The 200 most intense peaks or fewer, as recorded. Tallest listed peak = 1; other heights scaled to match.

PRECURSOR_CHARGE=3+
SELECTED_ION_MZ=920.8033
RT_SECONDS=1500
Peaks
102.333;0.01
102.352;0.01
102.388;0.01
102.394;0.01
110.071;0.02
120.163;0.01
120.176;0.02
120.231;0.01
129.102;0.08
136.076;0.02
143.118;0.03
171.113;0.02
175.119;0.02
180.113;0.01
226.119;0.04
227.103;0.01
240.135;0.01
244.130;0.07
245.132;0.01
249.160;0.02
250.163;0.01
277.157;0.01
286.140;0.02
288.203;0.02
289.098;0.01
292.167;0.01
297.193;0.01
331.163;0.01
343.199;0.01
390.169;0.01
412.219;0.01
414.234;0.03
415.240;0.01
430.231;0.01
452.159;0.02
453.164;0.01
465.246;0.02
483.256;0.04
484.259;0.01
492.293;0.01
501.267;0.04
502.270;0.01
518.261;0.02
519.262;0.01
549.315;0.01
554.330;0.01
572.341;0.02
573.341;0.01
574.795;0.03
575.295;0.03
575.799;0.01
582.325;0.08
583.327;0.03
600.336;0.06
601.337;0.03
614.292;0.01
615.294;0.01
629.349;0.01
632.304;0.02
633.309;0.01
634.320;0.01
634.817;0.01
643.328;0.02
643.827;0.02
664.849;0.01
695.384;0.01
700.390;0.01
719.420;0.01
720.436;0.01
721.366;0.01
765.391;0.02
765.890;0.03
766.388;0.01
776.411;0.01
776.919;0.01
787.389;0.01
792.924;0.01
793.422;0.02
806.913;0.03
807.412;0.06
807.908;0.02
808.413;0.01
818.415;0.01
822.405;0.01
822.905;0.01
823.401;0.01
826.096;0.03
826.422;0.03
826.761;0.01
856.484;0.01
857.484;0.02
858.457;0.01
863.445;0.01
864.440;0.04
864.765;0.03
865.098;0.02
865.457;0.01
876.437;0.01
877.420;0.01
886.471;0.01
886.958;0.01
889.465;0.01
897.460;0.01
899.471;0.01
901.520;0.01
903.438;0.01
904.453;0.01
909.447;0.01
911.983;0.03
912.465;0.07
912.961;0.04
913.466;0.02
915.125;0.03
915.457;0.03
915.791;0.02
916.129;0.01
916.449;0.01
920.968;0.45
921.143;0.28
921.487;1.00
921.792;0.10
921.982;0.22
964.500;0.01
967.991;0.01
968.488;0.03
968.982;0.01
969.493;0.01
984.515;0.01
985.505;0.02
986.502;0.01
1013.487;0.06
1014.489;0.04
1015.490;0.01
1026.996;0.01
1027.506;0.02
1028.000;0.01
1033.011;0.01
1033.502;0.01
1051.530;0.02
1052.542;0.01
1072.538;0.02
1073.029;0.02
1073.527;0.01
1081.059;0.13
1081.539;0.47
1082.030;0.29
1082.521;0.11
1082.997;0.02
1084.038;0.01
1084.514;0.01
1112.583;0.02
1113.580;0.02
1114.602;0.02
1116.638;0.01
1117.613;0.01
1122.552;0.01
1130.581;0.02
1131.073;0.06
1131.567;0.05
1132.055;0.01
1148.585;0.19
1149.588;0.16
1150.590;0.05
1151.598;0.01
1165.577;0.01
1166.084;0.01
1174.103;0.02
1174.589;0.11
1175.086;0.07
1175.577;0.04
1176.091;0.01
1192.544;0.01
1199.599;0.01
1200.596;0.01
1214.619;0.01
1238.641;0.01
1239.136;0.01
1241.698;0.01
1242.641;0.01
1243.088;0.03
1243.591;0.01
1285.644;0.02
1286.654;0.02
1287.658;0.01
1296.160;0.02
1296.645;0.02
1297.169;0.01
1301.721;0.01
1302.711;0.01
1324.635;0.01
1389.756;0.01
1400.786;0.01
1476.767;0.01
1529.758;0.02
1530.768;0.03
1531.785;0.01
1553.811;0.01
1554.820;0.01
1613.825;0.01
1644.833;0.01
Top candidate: AVDKSVPEYKNPFHPSTYAHFVAR
Estimated probability: 99%
Elemental formula: C128H186N34O35 | Monoisotopic mass: 2759.3820 Da | Precursor error: +2.2 ppm | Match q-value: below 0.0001 | Protein: ErfK/YbiS/YcfS/YnhG family protein (Amuc_0820, B2UQB8) | Location: 35-58 | Neutral mass: 2759.388 Da
Explained peaks: 175.119 y1, 492.293 y4, 629.349 y5, 700.390 y6, 863.445 y7, 964.500 y8, 1051.530 y9, 1148.585 y10, 574.795 y10++, 1285.644 y11, 643.328 y11++, 1529.758 y13, 765.391 y13++, 822.405 y14++, 967.991 y16++, 1130.581 y19++, 171.113 b2, 286.140 b3, 414.234 b4, 501.267 b5, 600.336 b6, 664.849 b12++, 806.913 b14++, 634.320 y11-H2O++, 1165.577 y20-NH3++, 1286.654 y22-H2O++, 483.256 b5-H2O, 582.325 b6-H2O, 1214.619 b11-NH3, 1199.599 b21-H2O++, 143.118 a2, 572.341 a6, 915.125 parent-NH3+++, 331.163 int. DKS, 343.199 int. VDK, 390.169 int. PEY, 430.231 int. VDKS, 518.261 int. PEYK, 632.304 int. PEYKN, 110.071 H immonium, 136.076 Y immonium, 415.240 b4 iso1, 484.259 b5-H2O iso1, 502.270 b5 iso1, 519.262 int. PEYK iso1, 573.341 a6 iso1, 575.295 y10++ iso1, 575.799 y10++ iso2, 583.327 b6-H2O iso1, 601.337 b6 iso1, 633.309 int. PEYKN iso1, 634.817 y11-H2O++ iso1, 643.827 y11++ iso1, 807.412 b14++ iso1, 807.908 b14++ iso2, 808.413 b14++ iso3, 822.905 y14++ iso1, 823.401 y14++ iso2, 915.457 parent-NH3+++ iso1, 915.791 parent-NH3+++ iso2, 916.129 parent-NH3+++ iso3, 1052.542 y9 iso1, 1149.588 y10 iso1, 1150.590 y10 iso2, 1151.598 y10 iso3, 1166.084 y20-NH3++ iso1, 1530.768 y13 iso1, 1531.785 y13 iso2

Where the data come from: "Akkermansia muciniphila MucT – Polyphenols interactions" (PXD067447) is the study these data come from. The sample was taken from Akkermansia muciniphila ATCC BAA-835. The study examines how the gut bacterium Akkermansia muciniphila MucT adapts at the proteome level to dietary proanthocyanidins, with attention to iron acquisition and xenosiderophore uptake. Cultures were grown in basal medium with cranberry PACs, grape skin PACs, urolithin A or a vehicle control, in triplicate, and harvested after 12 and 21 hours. Sample details: strain: MucT (ATCC BAA-835); material: cells; medium: basal medium; treatment: vehicle control; time: 12 h. The digest was prepared with trypsin. The mass spectrometer used was Orbitrap Exploris 480, with HCD as the fragmentation method.